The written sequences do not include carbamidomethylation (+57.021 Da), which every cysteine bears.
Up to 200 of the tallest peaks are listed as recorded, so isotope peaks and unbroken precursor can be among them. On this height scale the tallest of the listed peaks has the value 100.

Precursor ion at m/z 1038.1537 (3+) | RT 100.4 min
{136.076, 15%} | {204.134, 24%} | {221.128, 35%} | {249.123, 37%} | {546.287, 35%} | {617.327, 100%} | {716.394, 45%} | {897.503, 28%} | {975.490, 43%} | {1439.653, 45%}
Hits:
1. TFVYLEISSFNSADVGDYECVVANEVGK, 90%
Formula: C138H206N32O48S
Error: +0.3 ppm
Intensity explained: 93%
Cleavages seen: 7 of 27
Taxon: Mus musculus
Order taken from the database: T1-F2, V3-V15, G16-E19, C20-V21, N24-V26, G27-K28
Identified fragments: imm(Y) (136.08) | y2 (204.13) | a2 (221.13) | b2 (249.12) | y5 (546.29) | y6 (617.33) | y7 (716.39) | y9 (975.49) | y13 (1439.65)

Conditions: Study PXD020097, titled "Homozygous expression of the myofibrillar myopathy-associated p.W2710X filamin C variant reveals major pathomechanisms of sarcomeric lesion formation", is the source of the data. Sample organism: Mus musculus. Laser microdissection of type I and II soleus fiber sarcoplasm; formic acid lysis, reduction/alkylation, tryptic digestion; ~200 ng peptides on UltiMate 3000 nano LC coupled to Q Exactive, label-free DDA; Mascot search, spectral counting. Experimental condition: material: soleus muscle fiber sarcoplasm, laser-microdissected; extract: tryptic digest. The digest was prepared with trypsin. Recorded on Q Exactive.